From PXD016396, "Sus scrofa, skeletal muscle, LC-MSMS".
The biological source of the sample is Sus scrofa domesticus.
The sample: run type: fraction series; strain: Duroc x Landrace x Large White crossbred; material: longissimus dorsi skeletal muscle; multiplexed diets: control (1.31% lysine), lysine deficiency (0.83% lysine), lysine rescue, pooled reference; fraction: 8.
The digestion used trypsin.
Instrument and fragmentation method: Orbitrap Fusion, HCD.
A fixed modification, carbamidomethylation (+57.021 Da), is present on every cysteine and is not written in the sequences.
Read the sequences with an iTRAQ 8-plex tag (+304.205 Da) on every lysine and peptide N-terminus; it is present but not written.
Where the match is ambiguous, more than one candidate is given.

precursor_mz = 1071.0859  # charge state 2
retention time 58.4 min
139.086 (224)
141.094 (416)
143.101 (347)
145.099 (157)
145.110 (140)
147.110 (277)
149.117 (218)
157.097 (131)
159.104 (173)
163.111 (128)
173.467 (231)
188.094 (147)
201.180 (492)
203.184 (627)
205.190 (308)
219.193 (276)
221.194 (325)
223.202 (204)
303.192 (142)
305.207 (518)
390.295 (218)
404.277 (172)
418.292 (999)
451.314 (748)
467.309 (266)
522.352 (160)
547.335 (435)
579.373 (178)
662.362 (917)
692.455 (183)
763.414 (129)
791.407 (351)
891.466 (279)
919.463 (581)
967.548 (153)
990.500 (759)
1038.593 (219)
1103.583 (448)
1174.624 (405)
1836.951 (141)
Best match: IEDEQALAM[+15.9949]QLQK, probability 0.99
Molecular formula: C78[13C]14H157N23[15N]2O30S
Intensity explained: 53%
Backbone bonds with an ion: 11 of 12
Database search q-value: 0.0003
Marked peaks:
390.295 a1
418.292 b1
451.314 y1
547.335 b2
579.373 y2
662.362 b3
692.455 y3
763.414 a4
791.407 b4
891.466 a5
919.463 b5
967.548 y5
990.500 b6
1038.593 y6
1103.583 b7
1174.624 b8